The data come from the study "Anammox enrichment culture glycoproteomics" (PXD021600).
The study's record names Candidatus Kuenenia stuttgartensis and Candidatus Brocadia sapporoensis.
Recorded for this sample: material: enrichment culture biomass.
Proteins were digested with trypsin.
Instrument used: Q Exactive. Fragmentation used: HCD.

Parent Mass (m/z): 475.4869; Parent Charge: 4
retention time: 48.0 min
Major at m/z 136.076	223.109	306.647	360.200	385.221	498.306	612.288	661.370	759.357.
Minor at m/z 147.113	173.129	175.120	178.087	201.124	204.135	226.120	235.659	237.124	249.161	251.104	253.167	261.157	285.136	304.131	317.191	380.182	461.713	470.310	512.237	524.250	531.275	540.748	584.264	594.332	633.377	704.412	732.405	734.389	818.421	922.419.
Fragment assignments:
- 175.120: y1
- 360.200: y4
- 612.288: y6
- 306.647: y6^2
- 759.357: y7
- 380.182: y7^2
- 922.419: y8
- 461.713: y8^2
- 512.237: y9^2
- 540.748: y10^2
- 584.264: y11^2
- 385.221: b3
- 498.306: b4
- 661.370: b5
- 732.405: b6
- 253.167: b2-17
- 470.310: a4
- 633.377: a5
- 704.412: a6
- 285.136: int(FH)
- 136.076: imm Y
Peptide call: LRDIYASGTYFHDGGAR
Estimated probability: 0.99
Alternatives: none close
Modifications: none | Error: +6.0 ppm | Explained intensity: 68% | Termini: one end was not made by the enzyme | Order not shown by the fragments: L1-D3, H12-D13, G14-A16